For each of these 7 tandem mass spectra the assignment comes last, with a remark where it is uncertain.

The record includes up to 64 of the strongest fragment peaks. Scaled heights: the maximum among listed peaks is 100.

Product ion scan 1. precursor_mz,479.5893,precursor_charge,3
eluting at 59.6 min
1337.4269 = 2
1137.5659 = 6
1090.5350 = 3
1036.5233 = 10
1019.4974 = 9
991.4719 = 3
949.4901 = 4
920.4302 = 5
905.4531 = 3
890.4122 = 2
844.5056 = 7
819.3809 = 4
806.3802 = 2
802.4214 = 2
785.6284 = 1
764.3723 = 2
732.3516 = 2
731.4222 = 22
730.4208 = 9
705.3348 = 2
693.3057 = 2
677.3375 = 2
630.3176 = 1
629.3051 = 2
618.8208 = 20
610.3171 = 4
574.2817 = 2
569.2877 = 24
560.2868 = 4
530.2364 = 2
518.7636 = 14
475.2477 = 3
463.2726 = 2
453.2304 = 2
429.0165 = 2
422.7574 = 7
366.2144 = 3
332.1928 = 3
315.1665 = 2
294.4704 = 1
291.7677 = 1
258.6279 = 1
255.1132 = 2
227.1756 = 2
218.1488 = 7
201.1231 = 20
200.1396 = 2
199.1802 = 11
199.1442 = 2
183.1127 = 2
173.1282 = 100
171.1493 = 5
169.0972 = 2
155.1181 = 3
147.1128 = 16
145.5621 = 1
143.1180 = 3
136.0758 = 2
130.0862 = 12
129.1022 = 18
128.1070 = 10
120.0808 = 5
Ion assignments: F immonium = 120.0808, y1-H2O = 129.1022, y1-NH3 = 130.0862, Y immonium = 136.0758, y1 = 147.1128, int. VV-CO = 171.1493, a2 = 173.1282, b2-H2O = 183.1127, int. VV = 199.1442, y2-H2O = 200.1396, b2 = 201.1231, y2 = 218.1488, y3-NH3 = 315.1665, y3 = 332.1928, y7++ = 475.2477, y8++ = 518.7636, int. TSFH[+57.0215] = 530.2364, y9-H2O++ = 560.2868, y9++ = 569.2877, y10++ = 618.8208, y6 = 802.4214, y7 = 949.4901, y8-NH3 = 1019.4974, y8 = 1036.5233, y9 = 1137.5659
Top candidate: TVVTSFH[+57.0215]YLNAK, 70%
Measured neutral mass: 1435.746 Da

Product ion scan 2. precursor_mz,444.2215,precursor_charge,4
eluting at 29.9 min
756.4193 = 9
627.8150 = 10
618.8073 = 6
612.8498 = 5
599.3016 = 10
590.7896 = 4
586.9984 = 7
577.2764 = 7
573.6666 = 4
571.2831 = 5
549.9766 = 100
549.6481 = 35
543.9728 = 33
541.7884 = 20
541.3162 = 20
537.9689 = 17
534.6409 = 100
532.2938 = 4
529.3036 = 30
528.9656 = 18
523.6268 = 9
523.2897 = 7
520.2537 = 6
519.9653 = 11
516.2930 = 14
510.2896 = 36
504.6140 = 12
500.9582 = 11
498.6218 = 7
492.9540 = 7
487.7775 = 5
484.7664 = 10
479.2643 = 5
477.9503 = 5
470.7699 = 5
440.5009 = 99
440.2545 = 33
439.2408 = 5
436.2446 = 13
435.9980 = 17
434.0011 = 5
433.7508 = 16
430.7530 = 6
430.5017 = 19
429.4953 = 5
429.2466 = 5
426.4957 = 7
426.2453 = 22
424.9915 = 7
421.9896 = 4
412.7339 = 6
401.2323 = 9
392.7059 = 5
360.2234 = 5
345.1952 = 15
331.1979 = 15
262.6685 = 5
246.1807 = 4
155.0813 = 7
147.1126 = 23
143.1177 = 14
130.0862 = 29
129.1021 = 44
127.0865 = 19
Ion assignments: y1-H2O = 129.1021, y1-NH3 = 130.0862, a1 = 143.1177, y1 = 147.1126, y2 = 246.1807, y3 = 360.2234, b6++ = 392.7059, b8++ = 484.7664, y4 = 520.2537, b9++ = 541.7884, b4 = 571.2831, y5 = 577.2764, b10-NH3++ = 590.7896, b10++ = 599.3016, b11-H2O++ = 618.8073, b11++ = 627.8150
Top candidate: [+57.0215]-LREDGRLANDGC[+57.0215]NVK, 30%
Measured neutral mass: 1772.857 Da

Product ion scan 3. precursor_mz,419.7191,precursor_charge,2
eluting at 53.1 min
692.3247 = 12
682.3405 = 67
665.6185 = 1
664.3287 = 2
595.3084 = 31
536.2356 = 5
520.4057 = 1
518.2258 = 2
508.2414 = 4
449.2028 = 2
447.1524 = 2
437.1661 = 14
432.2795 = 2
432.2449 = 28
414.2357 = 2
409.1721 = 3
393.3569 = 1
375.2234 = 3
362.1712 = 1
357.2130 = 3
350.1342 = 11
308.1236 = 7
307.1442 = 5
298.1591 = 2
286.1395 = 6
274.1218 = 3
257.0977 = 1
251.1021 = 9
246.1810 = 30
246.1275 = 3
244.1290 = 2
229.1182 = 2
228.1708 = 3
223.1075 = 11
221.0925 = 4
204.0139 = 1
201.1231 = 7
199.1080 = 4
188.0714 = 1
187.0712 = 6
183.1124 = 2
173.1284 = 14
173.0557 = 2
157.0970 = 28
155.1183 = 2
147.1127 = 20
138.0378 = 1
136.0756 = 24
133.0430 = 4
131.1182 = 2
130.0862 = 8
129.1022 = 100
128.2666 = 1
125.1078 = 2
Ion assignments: a1 = 129.1022, y1-NH3 = 130.0862, Y immonium = 136.0756, y1 = 147.1127, b1 = 157.0970, int. GE = 187.0712, int. EV-CO = 201.1231, int. YG = 221.0925, int. SY-CO = 223.1075, y2-H2O = 228.1708, int. EV = 229.1182, b2 = 244.1290, y2 = 246.1810, int. SY = 251.1021, int. GEV = 286.1395, y5++ = 298.1591, int. SYG = 308.1236, int. YGE = 350.1342, y3-H2O = 357.2130, y3 = 375.2234, y4-H2O = 414.2357, y4 = 432.2449, int. SYGE = 437.1661, int. YGEV = 449.2028, y5 = 595.3084, y6-H2O = 664.3287, y6 = 682.3405, b6 = 692.3247
Top candidate: [+43.0058]-LSYGEVK, 85%
Calculated monoisotopic mass: 837.4232 Da | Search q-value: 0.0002 | Measured neutral mass: 837.424 Da

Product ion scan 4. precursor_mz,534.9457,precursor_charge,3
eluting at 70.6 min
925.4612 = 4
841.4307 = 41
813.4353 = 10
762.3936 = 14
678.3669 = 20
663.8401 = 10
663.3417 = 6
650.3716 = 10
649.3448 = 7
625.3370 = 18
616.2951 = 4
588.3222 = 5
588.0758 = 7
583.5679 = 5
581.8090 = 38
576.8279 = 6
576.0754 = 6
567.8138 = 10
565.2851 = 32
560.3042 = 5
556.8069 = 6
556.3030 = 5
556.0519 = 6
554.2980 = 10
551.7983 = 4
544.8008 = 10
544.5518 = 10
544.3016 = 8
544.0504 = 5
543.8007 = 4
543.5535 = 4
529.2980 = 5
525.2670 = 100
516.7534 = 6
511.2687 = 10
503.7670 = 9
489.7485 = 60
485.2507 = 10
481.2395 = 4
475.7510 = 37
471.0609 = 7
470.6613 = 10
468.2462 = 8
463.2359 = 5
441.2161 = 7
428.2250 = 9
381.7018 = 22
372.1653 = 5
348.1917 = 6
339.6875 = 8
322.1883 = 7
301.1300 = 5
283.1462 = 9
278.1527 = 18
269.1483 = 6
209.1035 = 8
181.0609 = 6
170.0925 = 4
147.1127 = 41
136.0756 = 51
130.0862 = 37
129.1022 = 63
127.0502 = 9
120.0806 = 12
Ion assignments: a1 = 129.1022, y1-NH3 = 130.0862, Y immonium = 136.0756, y1 = 147.1127, int. HA = 209.1035, y2 = 278.1527, b4++ = 283.1462, int. YH = 301.1300, int. HAL = 322.1883, b5++ = 339.6875, int. ALY = 348.1917, int. YHA = 372.1653, y6++ = 381.7018, b3 = 428.2250, y3 = 441.2161, y7++ = 463.2359, b7-NH3++ = 481.2395, int. LYHA = 485.2507, b7++ = 489.7485, b8-NH3++ = 516.7534, b8++ = 525.2670, y4 = 554.2980, b4 = 565.2851, b9++ = 581.8090, y5 = 625.3370, a5 = 650.3716, b10++ = 663.3417, b5 = 678.3669, y6 = 762.3936, a6 = 813.4353, b6 = 841.4307, y7 = 925.4612
Top candidate: [+43.0058]-IDRHLYHALYMK, 80%
Measured neutral mass: 1601.815 Da

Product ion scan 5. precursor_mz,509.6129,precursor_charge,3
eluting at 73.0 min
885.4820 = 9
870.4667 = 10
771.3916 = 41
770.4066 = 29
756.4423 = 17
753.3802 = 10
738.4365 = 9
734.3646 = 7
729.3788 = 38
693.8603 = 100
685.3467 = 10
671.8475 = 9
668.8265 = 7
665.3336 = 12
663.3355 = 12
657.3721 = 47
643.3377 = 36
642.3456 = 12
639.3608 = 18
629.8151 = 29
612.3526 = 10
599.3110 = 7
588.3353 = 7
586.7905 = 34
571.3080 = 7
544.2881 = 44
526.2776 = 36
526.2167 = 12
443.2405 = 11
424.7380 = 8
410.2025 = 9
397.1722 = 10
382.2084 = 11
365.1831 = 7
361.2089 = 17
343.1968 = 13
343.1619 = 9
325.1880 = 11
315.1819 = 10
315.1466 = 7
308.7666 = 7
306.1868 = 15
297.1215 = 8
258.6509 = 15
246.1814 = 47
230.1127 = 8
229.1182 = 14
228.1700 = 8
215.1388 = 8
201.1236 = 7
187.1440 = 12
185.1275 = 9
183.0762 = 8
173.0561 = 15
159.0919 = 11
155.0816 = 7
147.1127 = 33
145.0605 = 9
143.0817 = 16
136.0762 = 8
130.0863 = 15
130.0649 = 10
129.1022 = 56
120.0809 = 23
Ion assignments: y1-H2O = 129.1022, y1-NH3 = 130.0863, y1 = 147.1127, W immonium = 159.0919, y2-H2O = 228.1700, y2 = 246.1814, b2 = 315.1819, y3-H2O = 343.1968, y3 = 361.2089, int. VEAN[-17.0265] = 397.1722, b3 = 443.2405, b4-H2O = 526.2776, b4 = 544.2881, y5 = 571.3080, b5-H2O = 639.3608, y6 = 642.3456, b5 = 657.3721, b6-H2O = 738.4365, y7-H2O = 753.3802, b6 = 756.4423, y7 = 771.3916, b7 = 885.4820
Top candidate: KWQTLVEAN[-17.0265]IDVK, 60%
Measured neutral mass: 1525.817 Da

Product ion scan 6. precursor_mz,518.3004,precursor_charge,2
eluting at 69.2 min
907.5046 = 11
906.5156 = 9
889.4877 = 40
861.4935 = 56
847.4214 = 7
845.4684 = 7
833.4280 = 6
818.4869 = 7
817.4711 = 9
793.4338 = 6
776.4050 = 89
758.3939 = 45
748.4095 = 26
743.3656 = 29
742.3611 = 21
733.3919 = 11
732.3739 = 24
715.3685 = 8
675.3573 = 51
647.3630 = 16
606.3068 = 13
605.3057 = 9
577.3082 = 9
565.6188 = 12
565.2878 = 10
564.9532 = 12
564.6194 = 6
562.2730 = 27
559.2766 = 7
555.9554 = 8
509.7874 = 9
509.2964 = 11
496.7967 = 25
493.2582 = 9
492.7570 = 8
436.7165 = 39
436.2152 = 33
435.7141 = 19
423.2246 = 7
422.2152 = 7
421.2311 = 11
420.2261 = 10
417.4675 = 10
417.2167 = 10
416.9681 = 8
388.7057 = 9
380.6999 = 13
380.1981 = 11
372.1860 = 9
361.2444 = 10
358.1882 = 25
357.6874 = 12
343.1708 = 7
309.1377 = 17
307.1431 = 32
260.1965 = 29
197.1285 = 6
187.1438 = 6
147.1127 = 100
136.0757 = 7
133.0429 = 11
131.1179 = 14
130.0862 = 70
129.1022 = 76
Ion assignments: y1-H2O = 129.1022, y1-NH3 = 130.0862, y1 = 147.1127, y2 = 260.1965, y3 = 361.2444, b7++ = 388.7057, parent-H2O++ = 509.2964, parent-NH3++ = 509.7874, b5 = 562.2730, a6 = 647.3630, b6 = 675.3573, a7 = 748.4095, b7-H2O = 758.3939, b7 = 776.4050, a8 = 861.4935, b8 = 889.4877
Top candidate: [+43.0058]-SARGFLTLK, 80%
Measured neutral mass: 1034.586 Da

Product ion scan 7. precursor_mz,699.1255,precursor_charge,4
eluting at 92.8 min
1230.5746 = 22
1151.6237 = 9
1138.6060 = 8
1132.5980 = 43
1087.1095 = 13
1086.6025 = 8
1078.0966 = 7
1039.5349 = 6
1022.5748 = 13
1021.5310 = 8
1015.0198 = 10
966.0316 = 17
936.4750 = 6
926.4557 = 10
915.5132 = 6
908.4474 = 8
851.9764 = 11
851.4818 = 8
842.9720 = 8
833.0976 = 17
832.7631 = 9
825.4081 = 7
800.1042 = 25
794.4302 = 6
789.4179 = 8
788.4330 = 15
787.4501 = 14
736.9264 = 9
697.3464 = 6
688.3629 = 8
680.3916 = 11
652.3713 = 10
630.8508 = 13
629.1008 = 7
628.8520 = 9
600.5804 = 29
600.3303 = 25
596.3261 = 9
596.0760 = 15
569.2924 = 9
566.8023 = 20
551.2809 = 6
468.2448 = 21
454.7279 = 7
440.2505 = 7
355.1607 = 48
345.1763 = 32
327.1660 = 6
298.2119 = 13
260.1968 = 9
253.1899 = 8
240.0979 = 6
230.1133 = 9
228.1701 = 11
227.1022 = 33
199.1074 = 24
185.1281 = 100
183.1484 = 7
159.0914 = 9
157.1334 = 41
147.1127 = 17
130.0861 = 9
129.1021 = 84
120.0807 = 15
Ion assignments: F immonium = 120.0807, y1-H2O = 129.1021, y1-NH3 = 130.0861, y1 = 147.1127, a2 = 157.1334, b2 = 185.1281, int. PE-CO = 199.1074, int. PE = 227.1022, int. VK = 228.1701, int. TQ = 230.1133, b3 = 298.2119, y3-H3PO4 = 345.1763, int. PEQ = 355.1607, int. LPEQ = 468.2448, y10-H3PO4++ = 566.8023, int. PEQIT = 569.2924, y11-H3PO4++ = 630.8508, b6 = 652.3713, y6-H3PO4 = 688.3629, int. PEQITQ = 697.3464, y13-H3PO4++ = 736.9264, y14-H3PO4++ = 787.4501, y21+++ = 832.7631, y21+++ isotope = 833.0976, y15-H3PO4++ = 851.4818, y15-H3PO4++ isotope = 851.9764, y16-H3PO4++ = 915.5132, y8-H3PO4 = 936.4750, y17-H3PO4++ = 966.0316, y17++ = 1015.0198, y18-H3PO4++ = 1022.5748, y19-H3PO4++ = 1086.6025, y19-H3PO4++ isotope = 1087.1095, y10-H3PO4 = 1132.5980, y10 = 1230.5746
Top candidate: LALPEQITQQTIVKPVFTSQKS[+79.9663]EK, 80%; or LALPEQITQQTIVKPVFTS[+79.9663]QKSEK, 15%
Too few site-determining ions to place the modification firmly.
Measured neutral mass: 2792.473 Da

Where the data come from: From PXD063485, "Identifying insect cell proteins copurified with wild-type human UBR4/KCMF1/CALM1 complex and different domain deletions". Taxon: Trichoplusia ni. Recorded for this sample: strain: High Five cells; material: purified recombinant human UBR4/KCMF1/CALM1 complex with copurified insect proteins; extract: HisTrap affinity and size-exclusion purification. The digestion used trypsin. Instrument = Orbitrap Exploris 480; fragmentation = HCD.